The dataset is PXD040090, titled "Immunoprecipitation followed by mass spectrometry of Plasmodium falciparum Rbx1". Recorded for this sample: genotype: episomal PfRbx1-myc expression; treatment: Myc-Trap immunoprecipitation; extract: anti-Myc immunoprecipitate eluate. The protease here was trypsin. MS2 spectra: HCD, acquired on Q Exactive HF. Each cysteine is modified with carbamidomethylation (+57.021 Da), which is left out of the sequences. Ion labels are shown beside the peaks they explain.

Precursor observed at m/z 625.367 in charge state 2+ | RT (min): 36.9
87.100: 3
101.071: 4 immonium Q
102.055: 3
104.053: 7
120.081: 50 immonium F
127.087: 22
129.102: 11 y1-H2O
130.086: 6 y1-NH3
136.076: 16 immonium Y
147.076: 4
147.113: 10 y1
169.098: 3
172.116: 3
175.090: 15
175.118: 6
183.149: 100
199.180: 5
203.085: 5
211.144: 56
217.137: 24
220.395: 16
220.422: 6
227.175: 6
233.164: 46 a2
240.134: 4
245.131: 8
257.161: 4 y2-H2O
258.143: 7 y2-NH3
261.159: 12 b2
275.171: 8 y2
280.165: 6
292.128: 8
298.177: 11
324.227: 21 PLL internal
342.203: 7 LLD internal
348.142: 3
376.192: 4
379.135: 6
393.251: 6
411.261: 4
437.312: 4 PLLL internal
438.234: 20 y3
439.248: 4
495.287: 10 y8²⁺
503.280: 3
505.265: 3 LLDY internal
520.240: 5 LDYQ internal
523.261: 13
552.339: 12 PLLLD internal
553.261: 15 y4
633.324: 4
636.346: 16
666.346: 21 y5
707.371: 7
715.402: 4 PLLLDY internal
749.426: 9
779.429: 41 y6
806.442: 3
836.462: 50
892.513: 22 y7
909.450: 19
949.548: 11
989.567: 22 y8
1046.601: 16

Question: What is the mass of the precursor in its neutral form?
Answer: M = (m/z − 1.00728) × 2 = 1248.719 Da.

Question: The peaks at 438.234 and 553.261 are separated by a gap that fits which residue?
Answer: The spacing comes out at 115.027. That corresponds to aspartate (D), residue mass 115.027.

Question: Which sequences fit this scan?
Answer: IFPLLLDYQK
Probability: 90%

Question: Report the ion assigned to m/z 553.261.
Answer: The peak at m/z 553.261 belongs to y4, i.e. the last 4 residues (DYQK), charge 1+.

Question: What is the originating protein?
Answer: Uncharacterized protein (PF3D7_1221900, Q8I5J4), residues 717 to 726.

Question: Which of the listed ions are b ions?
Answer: b2.

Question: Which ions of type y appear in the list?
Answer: y1, y2, y3, y4, y5, y6, y7 and y8.